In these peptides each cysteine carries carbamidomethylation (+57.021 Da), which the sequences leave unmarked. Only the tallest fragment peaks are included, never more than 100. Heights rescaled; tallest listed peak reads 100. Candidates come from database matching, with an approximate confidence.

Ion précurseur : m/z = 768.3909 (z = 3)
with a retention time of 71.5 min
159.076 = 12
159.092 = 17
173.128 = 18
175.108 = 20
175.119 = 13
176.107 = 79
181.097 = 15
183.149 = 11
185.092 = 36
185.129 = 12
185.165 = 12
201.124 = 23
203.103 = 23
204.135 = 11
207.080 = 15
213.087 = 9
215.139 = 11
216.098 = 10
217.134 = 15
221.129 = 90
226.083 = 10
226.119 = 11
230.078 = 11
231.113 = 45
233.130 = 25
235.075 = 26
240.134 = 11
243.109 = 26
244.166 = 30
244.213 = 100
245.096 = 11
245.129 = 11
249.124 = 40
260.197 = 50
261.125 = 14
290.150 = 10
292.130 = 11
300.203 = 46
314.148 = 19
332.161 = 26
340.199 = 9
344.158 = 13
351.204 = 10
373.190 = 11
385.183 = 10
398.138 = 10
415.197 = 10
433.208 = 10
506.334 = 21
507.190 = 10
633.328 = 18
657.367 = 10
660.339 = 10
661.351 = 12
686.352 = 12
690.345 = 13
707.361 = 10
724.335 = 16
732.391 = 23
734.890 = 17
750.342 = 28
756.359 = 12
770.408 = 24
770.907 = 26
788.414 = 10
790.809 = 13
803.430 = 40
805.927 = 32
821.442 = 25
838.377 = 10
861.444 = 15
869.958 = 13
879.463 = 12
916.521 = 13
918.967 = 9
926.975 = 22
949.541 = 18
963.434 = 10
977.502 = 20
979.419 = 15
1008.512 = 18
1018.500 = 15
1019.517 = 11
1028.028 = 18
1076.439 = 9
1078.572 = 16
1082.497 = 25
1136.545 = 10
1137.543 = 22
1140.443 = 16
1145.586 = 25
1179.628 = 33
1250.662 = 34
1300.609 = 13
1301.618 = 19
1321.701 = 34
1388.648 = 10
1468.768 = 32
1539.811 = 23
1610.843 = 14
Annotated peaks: 221.129: a2 | 231.113: b2-H2O | 249.124: b2 | 260.197: y2 | 290.150: int. AAF | 314.148: int. NQA | 332.161: b3-H2O | 344.158: int. TNQ | 385.183: int. NQAA | 415.197: int. TNQA | 433.208: b4-H2O | 506.334: y4 | 661.351: y12(2+) | 732.391: y6-H2O | 734.890: y13(2+) | 770.408: y14(2+) | 770.907: y14(2+) M+1 | 803.430: y7-H2O | 805.927: y15(2+) | 821.442: y7 | 861.444: y16-NH3(2+) | 869.958: y16(2+) | 926.975: y17(2+) | 949.541: y8 | 977.502: y18(2+) | 1019.517: y19-NH3(2+) | 1028.028: y19(2+) | 1078.572: y9 | 1179.628: y10 | 1250.662: y11 | 1321.701: y12 | 1468.768: y13 | 1539.811: y14 | 1610.843: y15
Call: FTTTNQAAFAATEKAEDFVLK [confident, 99%]
Calculated mass: 2302.1481 Da
Matched intensity: 42%
Backbone bonds with an ion: 15 of 20
Precursor neutral mass: 2302.151 Da
Order taken from the database: F1-T2, A15-D17, F18-V19, L20-K21

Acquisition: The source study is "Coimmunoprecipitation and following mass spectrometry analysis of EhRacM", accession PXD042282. The sample originates from Entamoeba histolytica HM-1:IMSS. Proteins were proteolysed with trypsin. Acquired on Orbitrap Fusion Lumos.